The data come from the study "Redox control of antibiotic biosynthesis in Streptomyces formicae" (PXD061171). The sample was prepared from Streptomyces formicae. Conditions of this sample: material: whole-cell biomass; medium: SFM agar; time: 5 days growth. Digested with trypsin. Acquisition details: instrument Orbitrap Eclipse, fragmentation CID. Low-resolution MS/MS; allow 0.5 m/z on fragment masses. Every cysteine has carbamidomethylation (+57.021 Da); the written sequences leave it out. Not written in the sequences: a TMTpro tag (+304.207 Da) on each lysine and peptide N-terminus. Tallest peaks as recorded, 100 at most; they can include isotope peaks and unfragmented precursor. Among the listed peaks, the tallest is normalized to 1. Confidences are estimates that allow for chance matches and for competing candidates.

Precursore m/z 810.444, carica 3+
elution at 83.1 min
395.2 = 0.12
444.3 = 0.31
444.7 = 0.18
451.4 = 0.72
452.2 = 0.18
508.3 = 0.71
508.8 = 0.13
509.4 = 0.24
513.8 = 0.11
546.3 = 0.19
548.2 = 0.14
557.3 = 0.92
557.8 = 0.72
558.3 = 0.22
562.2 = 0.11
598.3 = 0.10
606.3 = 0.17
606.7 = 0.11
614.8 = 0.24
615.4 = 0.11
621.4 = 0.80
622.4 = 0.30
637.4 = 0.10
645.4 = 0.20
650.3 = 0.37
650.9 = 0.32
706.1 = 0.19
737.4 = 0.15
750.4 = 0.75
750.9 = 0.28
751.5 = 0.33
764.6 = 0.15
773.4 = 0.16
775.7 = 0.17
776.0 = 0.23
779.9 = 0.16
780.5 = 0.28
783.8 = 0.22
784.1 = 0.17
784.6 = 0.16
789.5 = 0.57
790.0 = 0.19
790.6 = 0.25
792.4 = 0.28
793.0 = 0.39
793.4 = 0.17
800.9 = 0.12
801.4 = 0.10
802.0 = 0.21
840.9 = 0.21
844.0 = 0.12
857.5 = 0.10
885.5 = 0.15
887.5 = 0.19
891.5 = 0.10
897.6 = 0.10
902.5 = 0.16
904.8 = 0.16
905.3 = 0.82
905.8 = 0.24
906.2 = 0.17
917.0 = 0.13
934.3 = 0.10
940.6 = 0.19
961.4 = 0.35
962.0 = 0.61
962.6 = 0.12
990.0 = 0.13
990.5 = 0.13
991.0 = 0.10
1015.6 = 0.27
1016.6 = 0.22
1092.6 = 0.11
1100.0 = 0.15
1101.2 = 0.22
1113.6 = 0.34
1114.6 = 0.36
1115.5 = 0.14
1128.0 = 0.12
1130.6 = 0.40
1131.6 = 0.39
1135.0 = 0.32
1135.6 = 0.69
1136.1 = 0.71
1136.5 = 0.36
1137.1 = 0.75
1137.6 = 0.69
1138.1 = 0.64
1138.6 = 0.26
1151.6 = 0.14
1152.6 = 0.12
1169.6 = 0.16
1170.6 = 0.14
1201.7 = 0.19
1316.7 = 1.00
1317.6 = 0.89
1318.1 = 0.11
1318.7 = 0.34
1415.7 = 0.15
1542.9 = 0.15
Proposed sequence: GALNELIDADPEHELGK (0.99)
Modified residues: only the fixed ones
Monoisotopic mass: 2428.3095 Da
Bonds covered: 13 of 16
Protein: Mannose-6-phosphate isomerase (KY5_3190c, A0A291Q9G4)
Protein positions: 50-66
Organism: Streptomyces formicae
Order taken from the database: G1-L3, N4-E5
Labelled peaks: 444.3 y5(2+); 451.4 y1; 452.2 y1+i; 508.3 y2; 546.3 b3; 557.3 y7(2+) or b8-18(2+); 614.8 y8(2+); 621.4 y3; 622.4 y3+i; 650.3 y9(2+); 750.4 y4; 764.6 y11(2+); 789.5 b5; 885.5 y13(2+) or b6-17; 887.5 y5; 902.5 b6; 905.3 b14(2+); 962.0 b15(2+); 990.0 b16(2+) or y15-18(2+); 1015.6 b7; 1016.6 y6; 1113.6 y7; 1130.6 b8; 1201.7 b9; 1316.7 b10; 1317.6 b10+i; 1542.9 b12